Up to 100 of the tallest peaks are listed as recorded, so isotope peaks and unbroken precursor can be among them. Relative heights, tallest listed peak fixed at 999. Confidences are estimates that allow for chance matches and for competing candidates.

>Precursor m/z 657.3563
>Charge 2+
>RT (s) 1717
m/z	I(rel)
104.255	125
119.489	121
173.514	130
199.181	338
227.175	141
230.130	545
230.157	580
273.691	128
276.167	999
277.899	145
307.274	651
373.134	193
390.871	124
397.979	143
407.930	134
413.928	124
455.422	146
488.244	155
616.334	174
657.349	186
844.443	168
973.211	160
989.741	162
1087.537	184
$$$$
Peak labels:
a2 199.18
b2 227.18
y2 276.17
int. NEE 373.13
y4 488.24
y5 616.33
y7 844.44
y9 1087.54
Proposed peptide: LLNEEVKPDTR
Conf.: confident, 99%
Modified residues: none; Monoisotopic mass: 1312.6987 Da; Error: -0.5 ppm; Intensity explained: 39%; Residues whose order the peaks leave open: N3-E4, E5-V6, P8-D9, T10-R11

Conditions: Sample species: Ixodes ricinus. Recorded for this sample: material: whole tick protein extract (pooled ticks). The protease used was trypsin. Precursors were fragmented using HCD; instrument: Q Exactive HF.